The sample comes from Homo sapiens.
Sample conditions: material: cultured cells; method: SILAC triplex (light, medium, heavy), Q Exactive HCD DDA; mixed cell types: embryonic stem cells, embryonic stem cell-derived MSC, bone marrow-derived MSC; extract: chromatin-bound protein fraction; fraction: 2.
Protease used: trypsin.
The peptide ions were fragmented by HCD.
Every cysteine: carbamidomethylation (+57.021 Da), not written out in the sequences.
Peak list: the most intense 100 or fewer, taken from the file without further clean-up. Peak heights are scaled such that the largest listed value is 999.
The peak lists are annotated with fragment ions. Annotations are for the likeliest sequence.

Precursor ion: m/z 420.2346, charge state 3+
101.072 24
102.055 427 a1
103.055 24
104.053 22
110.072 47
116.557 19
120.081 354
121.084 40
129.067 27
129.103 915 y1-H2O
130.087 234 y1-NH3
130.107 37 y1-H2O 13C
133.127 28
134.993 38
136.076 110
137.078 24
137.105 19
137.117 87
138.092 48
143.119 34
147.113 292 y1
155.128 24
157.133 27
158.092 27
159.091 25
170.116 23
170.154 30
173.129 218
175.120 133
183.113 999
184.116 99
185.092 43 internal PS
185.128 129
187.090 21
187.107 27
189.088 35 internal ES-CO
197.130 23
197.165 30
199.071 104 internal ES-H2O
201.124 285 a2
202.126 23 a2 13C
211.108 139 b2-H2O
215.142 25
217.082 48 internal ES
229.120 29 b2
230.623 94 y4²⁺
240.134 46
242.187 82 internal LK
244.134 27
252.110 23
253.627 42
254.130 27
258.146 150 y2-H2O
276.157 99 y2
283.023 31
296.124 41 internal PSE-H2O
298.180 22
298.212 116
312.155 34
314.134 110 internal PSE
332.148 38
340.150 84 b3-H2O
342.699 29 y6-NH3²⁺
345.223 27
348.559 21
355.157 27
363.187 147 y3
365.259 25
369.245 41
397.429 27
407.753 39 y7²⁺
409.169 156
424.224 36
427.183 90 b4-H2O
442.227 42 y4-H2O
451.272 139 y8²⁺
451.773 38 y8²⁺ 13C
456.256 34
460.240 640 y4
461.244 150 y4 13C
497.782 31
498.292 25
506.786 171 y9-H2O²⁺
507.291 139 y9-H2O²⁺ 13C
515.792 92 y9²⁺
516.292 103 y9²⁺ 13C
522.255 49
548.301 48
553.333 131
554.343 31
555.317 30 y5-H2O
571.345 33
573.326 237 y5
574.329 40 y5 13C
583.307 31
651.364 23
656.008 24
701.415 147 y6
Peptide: EVESLKLPSEK (almost certain)
Modifications: none; Calculated mass: 1257.6816 Da; Protein's organism: Homo sapiens; Observed mass: 1257.682 Da; Order not fixed by the main ion series: E1-V2